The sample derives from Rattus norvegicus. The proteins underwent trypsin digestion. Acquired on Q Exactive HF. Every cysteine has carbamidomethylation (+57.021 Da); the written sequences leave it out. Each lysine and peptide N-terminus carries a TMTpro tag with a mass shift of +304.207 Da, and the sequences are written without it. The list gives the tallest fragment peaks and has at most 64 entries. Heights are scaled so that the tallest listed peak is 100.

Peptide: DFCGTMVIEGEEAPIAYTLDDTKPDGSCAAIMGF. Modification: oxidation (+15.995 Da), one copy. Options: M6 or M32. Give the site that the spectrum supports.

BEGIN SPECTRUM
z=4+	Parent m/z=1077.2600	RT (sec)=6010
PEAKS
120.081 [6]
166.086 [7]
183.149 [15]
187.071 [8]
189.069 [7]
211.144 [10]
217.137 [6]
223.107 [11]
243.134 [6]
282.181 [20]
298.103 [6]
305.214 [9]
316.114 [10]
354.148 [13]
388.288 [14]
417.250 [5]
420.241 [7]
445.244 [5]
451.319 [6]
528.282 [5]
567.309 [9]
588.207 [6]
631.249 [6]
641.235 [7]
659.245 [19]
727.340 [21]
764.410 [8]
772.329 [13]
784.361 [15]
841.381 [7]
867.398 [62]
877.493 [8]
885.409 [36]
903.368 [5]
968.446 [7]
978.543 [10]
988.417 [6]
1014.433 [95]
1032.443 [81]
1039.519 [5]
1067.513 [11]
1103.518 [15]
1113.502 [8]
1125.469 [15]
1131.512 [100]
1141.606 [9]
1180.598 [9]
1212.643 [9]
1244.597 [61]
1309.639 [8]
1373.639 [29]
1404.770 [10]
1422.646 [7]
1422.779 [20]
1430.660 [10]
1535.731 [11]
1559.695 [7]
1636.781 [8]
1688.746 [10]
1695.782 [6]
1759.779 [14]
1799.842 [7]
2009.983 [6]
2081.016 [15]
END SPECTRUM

The modification lies on M6, hence DFCGTM[Oxidation]VIEGEEAPIAYTLDDTKPDGSCAAIMGF. M6 fits b6 at 1032.443, b7 at 1131.512 and b8 at 1244.597; the alternative, M32, fails to.

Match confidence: 99%
Annotated peaks: [(1131.51, "b7"), (1014.43, "b6-H2O"), (1032.44, "b6"), (867.40, "b5-H2O"), (1244.60, "b8"), (885.41, "b5"), (1373.64, "b9"), (727.34, "b3"), (282.18, "internal API"), (183.15, "internal PI-CO"), (784.36, "b4"), (1103.52, "a7"), (1125.47, "y11"), (1759.78, "b13"), (354.15, "y3"), (1067.51, "b7-CH4SO"), (223.11, "y2"), (1688.75, "b12"), (211.14, "internal PI"), (1430.66, "b10"), (316.11, "internal EGE"), (567.31, "b2"), (305.21, "cleaved tag"), (1180.60, "b8-CH4SO"), (1309.64, "y22^2"), (764.41, "internal DDTK"), (1113.50, "b7-H2O"), (187.07, "internal EG"), (968.45, "b6-CH4SO"), (420.24, "b1"), (189.07, "internal MG"), (1559.70, "b11"), (166.09, "y1"), (1695.78, "b13-CH4SO"), (120.08, "Imm-F"), (588.21, "internal PDGSCA"), (298.10, "internal EGE-H2O"), (243.13, "internal IE"), (445.24, "internal PIAY")]